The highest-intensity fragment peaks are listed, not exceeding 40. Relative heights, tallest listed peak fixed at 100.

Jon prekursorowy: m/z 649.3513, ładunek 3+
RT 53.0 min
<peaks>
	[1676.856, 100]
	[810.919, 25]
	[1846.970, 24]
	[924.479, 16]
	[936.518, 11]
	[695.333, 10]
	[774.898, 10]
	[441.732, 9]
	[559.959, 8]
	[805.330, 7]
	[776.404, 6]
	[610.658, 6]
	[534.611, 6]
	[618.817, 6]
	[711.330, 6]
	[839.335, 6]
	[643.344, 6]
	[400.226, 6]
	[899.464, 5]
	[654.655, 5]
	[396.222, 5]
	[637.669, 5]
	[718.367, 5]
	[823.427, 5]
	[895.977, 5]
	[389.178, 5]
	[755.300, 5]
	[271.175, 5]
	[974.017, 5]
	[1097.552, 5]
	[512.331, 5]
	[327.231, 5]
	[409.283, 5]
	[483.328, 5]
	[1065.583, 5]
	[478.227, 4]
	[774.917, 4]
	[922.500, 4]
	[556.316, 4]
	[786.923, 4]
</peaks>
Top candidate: VGIGAIENQQLKDYAAQK [highly likely, 90%]
Modified residues: none; Calculated monoisotopic mass: 1945.0269 Da; Precursor mass error: +2.7 ppm; Share of listed intensity explained: 48%; Bond coverage: 7 of 17; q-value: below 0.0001; Observed mass: 1945.032 Da; Residues whose order the peaks leave open: G2-I3, G4-A5, E7-Q10, D13-K18
Matched peaks: 400.23 y4-NH3; 478.23 int. KDYA; 643.34 p-H2O(3+); 695.33 y6; 718.37 y12(2+); 774.90 y13(2+); 823.43 y7; 936.52 y8; 1676.86 y15; 1846.97 y17

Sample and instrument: Species: Flavobacterium johnsoniae. Enzymatic digestion was performed using trypsin. The spectra were recorded on timsTOF Pro.